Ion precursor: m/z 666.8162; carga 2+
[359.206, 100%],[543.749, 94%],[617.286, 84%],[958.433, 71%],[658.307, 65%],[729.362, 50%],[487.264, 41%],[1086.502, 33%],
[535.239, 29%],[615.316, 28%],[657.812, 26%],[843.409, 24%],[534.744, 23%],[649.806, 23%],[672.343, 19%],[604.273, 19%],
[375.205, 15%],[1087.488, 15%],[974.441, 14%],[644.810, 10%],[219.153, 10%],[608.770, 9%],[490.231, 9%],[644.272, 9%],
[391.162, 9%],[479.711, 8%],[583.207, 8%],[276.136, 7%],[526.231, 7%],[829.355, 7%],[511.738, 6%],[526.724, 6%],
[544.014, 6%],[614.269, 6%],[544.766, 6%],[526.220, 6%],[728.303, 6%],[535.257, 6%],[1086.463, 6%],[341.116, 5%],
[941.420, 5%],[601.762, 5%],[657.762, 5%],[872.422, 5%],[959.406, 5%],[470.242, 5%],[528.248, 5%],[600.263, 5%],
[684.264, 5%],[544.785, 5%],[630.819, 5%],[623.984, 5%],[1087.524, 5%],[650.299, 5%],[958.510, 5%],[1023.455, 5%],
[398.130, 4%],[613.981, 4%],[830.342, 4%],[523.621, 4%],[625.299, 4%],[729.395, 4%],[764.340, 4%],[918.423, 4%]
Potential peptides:
1. VFQDNGGQQPSR	99%
Modifications: none; Chemical formula: C55H85N19O20; Precursor mass error: -3.0 ppm; Share of listed intensity explained: 77%; Source protein: Protein-arginine deiminase type-4 (PADI4, E1BCN3); Protein positions: 293-304; Measured neutral mass: 1331.618 Da; Order not shown by the fragments: P10-R12
Fragment annotation: 359.206 y3, 487.264 y4, 615.316 y5, 672.343 y6, 729.362 y7, 843.409 y8, 958.433 y9, 1086.502 y10, 543.749 y10(2+), 617.286 y11(2+), 375.205 b3, 490.231 b4, 604.273 b5, 974.441 b9, 470.242 y4-NH3, 941.420 y9-NH3, 534.744 y10-H2O(2+), 535.239 y10-NH3(2+), 608.770 y11-NH3(2+), 644.272 b6-NH3, 829.355 b8-NH3, 219.153 a2, 657.812 prec-H2O(2+), 658.307 prec-NH3(2+), 276.136 internal FQ, 391.162 internal FQD

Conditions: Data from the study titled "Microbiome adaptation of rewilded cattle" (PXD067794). Sample organism: Bos taurus. Sample conditions: material: feces; setting: rewilded free-ranging herd, forest and coastal foraging; extract: microbial cell protein, in-gel tryptic digest. The sample was digested using trypsin. Tandem mass spectra were obtained on timsTOF Pro.